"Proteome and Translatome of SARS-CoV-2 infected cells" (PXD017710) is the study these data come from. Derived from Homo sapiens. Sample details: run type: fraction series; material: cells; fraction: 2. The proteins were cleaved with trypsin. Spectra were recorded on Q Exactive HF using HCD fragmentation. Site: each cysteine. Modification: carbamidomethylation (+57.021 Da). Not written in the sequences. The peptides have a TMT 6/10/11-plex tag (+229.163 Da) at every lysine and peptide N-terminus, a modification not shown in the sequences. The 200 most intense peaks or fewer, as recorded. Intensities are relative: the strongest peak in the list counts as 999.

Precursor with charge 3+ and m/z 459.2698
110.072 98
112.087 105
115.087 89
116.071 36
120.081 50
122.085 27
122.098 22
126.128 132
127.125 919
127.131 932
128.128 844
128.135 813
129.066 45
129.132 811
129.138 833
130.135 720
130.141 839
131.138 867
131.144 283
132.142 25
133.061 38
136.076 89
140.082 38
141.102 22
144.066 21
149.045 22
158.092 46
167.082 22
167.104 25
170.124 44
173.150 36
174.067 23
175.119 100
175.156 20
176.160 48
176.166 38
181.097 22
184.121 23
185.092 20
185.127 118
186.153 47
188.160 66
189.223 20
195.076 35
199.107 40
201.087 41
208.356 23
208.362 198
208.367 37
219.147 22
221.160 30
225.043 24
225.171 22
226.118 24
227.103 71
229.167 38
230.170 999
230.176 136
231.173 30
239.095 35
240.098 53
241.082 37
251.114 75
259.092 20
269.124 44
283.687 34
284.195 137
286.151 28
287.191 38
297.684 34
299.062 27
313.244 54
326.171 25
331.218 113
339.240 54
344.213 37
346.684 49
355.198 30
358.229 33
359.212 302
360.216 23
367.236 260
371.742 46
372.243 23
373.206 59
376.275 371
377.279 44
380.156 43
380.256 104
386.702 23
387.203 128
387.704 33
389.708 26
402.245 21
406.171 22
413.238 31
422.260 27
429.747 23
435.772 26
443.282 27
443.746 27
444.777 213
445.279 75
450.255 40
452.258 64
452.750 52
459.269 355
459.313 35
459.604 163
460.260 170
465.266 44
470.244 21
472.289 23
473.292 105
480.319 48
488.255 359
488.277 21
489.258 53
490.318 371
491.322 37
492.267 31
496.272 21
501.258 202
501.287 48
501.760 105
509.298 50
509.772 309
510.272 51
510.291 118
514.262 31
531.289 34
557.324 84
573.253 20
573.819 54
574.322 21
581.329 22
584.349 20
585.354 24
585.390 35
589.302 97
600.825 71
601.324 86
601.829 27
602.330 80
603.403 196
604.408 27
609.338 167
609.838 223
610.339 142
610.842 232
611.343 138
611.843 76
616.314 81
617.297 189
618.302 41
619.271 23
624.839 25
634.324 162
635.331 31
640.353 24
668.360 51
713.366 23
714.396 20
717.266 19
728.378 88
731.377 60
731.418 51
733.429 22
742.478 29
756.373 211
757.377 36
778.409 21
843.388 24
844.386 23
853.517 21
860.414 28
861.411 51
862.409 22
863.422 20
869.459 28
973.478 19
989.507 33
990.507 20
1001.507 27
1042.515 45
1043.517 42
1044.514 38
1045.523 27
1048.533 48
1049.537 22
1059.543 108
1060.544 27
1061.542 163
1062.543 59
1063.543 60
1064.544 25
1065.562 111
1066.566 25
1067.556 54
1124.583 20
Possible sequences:
1) EEERLNK 0.99
PTMs: only the fixed ones | Formula: C53[13C]8H104N14[15N]2O19 | Share of listed intensity explained: 61% | Backbone bonds with an ion: 6 of 6 | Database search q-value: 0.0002 | Source protein: Very-long-chain (3R)-3-hydroxyacyl-CoA dehydratase 3 (HACD3, Q9P035) | Taxon: Homo sapiens | Measured neutral mass: 1374.788 Da | Order not fixed by the main ion series: none
Peak labels:
* 112.087 = immonium R-NH3
* 126.128 = reporter
* 127.125 = reporter
* 127.131 = reporter
* 128.128 = reporter
* 128.135 = reporter
* 129.132 = reporter
* 129.138 = reporter
* 130.135 = reporter
* 130.141 = reporter
* 131.138 = reporter
* 131.144 = reporter
* 132.142 = reporter iso1
* 230.170 = tag ion
* 231.173 = tag ion iso1
* 331.218 = a1
* 359.212 = b1
* 360.216 = b1 iso1
* 371.742 = y4-NH3^2
* 372.243 = y4-NH3^2 iso1
* 376.275 = y1
* 377.279 = y1 iso1
* 380.256 = y4^2
* 387.203 = b4^2
* 387.704 = b4^2 iso1
* 435.772 = y5-H2O^2
* 443.746 = b5^2
* 444.777 = y5^2
* 445.279 = y5^2 iso1
* 459.269 = precursor^3
* 459.604 = precursor^3 iso1
* 470.244 = b2-H2O
* 473.292 = y2-NH3
* 488.255 = b2
* 489.258 = b2 iso1
* 490.318 = y2
* 491.322 = y2 iso1
* 509.298 = y6^2
* 585.390 = y3-H2O
* 589.302 = a3
* 603.403 = y3
* 604.408 = y3 iso1
* 617.297 = b3
* 618.302 = b3 iso1
* 742.478 = y4-NH3
* 756.373 = b4-NH3
* 757.377 = b4-NH3 iso1
* 869.459 = b5-NH3